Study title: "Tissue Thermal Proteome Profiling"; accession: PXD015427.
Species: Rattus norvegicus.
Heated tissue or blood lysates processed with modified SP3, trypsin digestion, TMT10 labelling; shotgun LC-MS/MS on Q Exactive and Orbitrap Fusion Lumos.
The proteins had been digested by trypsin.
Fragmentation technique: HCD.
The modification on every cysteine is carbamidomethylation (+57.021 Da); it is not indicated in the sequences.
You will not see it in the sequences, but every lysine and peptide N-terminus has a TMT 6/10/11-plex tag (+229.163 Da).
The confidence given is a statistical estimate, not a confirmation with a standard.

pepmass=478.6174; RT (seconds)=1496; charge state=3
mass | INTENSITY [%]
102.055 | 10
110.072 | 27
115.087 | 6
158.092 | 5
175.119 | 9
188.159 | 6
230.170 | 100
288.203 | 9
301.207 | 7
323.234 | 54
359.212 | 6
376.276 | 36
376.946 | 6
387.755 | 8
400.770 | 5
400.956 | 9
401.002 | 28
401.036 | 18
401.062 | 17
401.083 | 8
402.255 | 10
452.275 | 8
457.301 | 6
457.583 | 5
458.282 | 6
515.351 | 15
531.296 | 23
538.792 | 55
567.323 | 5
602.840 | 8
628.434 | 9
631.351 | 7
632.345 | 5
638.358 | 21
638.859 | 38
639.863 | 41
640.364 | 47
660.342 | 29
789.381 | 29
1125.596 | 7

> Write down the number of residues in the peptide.
8 residues long.

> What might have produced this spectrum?
ATEEEIRK - almost certain

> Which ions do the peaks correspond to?
cleaved tag	230.17
y3++	323.23
y1+	376.28
b4+	660.34
b5+	789.38
b3+	531.30
y2-NH3+	515.35
Imm-E	102.06
b2+	402.26
y3-NH3+	628.43
y5++	452.28
y4++	387.76
b1+	301.21
a4+	632.35
y7++	567.32

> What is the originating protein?
Centromere protein F (Cenpf, E9PT83), residues 1169 to 1176.

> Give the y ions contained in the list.
y1, y3, y4, y5 and y7.

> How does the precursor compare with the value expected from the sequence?
The mass error is +0.9 ppm, as the calculated m/z is 478.6170.